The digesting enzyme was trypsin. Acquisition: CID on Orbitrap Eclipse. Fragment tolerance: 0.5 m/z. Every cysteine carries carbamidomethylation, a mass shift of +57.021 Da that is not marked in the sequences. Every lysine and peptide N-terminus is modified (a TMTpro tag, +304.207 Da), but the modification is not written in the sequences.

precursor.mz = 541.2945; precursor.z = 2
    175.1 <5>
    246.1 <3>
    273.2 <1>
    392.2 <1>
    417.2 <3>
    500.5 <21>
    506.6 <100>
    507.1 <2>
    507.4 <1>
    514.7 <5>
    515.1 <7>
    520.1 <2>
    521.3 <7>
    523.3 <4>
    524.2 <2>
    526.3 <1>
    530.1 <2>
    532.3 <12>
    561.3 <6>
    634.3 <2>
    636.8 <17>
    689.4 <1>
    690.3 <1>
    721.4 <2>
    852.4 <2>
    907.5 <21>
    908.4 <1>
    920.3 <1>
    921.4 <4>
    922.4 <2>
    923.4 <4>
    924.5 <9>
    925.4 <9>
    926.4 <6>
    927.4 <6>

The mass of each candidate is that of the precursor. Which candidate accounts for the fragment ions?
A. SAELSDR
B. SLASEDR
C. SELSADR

C; SELSADR.

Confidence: 99%
Peak assignments:
ion	m/z
y1	175.1
y5	561.3
b1	392.2
b2	521.3
b3	634.3
b4	721.4
b6	907.5
p-H2O++	532.3
b6 iso1	908.4